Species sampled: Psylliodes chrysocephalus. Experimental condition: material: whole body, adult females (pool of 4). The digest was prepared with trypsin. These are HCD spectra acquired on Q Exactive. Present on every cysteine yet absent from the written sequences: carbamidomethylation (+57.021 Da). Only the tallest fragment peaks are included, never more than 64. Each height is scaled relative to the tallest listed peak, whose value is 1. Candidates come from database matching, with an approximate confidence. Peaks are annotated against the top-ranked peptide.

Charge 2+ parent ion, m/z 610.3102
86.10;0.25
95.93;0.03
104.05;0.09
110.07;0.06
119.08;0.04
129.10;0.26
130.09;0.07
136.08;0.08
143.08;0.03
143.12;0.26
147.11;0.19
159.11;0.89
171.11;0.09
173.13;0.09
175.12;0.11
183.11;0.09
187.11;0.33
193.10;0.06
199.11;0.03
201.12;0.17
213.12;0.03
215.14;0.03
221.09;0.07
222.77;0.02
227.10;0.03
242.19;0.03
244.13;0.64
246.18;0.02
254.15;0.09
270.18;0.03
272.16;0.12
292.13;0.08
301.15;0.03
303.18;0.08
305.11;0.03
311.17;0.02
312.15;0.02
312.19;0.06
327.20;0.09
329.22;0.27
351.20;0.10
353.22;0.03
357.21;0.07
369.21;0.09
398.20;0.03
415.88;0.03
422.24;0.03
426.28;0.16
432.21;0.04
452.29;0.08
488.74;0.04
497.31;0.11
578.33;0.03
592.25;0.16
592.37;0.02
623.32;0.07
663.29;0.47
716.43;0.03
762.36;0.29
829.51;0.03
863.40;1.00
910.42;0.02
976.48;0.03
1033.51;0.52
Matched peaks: y1 (175.12), y2 (303.18), y4 (592.25), y5 (663.29), y6 (762.36), y7 (863.40), y8 (976.48), y8++ (488.74), y9 (1033.51), b2 (187.11), b3 (244.13), b4 (357.21), a2 (159.11), a4 (329.22), int. GI-CO (143.12), int. GI (171.11), int. TV-CO (173.13), int. TV-H2O (183.11), int. TV (201.12), int. IT (215.14), int. GIT-H2O (254.15), int. VGI (270.18), int. GIT (272.16), imm(L/I) (86.10)
Proposed peptides: {"SVGITVACEQR": "99%"}
Modified residues: only the fixed ones
Precursor error: +2.6 ppm
Share of listed intensity explained: 72%
Bonds covered: 8 of 10
Taxon: Psylliodes chrysocephalus
Precursor neutral mass: 1218.606 Da
Stretches of unproven order: S1-V2, C8-E9